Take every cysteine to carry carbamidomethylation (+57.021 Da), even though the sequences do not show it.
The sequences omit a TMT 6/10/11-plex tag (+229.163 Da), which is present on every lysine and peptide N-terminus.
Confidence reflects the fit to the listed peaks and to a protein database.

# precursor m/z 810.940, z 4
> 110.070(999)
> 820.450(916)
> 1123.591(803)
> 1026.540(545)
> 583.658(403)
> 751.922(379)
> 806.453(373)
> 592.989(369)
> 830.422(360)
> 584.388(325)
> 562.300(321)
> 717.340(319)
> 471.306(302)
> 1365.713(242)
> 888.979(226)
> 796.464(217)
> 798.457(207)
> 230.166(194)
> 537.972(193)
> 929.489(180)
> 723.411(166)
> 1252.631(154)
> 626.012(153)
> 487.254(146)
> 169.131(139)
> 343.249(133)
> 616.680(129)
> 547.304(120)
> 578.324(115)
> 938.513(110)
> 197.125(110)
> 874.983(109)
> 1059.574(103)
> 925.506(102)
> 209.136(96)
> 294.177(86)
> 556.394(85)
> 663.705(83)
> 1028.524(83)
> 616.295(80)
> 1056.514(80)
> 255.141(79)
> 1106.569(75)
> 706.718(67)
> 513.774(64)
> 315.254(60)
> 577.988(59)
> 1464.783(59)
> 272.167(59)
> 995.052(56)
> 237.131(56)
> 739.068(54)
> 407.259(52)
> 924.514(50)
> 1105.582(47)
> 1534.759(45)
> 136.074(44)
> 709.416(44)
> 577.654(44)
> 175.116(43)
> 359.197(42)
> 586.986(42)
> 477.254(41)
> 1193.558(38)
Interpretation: IQIPDEYKGHHVLEPPVITEQSPR
Posterior probability: 99%
Other possibilities: none found
PTMs: only the fixed ones | Chemical formula: C141[13C]8H236N36[15N]2O42 | Theoretical neutral mass: 3239.7708 Da | Share of listed intensity explained: 82% | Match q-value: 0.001 | Specificity: one end was not made by the enzyme
Annotated peaks:
  110.070 imm. H
  136.074 imm. Y
  169.131 PV-CO internal
  175.116 y1
  197.125 PV internal
  209.136 HV-CO internal
  230.166 intact tag
  237.131 HV internal
  255.141 y2-NH3
  272.167 y2
  294.177 PPV internal
  315.254 a1
  343.249 b1
  359.197 y3
  407.259 PPVI internal
  471.306 b2
  487.254 y4
  513.774 y9++
  547.304 b10+++
  556.394 a3
  562.300 y10++
  584.388 b3
  592.989 b11+++
  616.295 y5
  626.012 b12+++
  663.705 b13+++
  706.718 b14+++
  717.340 y6
  723.411 b8++
  739.068 b15+++
  751.922 b9++
  796.464 b5
  820.450 b10++
  830.422 y7
  888.979 b11++
  925.506 b6
  929.489 y8
  938.513 b12++
  995.052 b13++
  1026.540 y9
  1059.574 b14++
  1105.582 y10-H2O
  1106.569 y10-NH3
  1123.591 y10
  1252.631 y11
  1365.713 y12
  1464.783 y13

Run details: The sample was obtained from Mus musculus. The sample: run type: fraction series; material: striatum; mixed conditions: vehicle + L-dopa and sitagliptin + L-dopa; fraction: fraction 05. The proteins were cleaved with trypsin. Fragmentation by HCD; spectra measured on Orbitrap Exploris 240.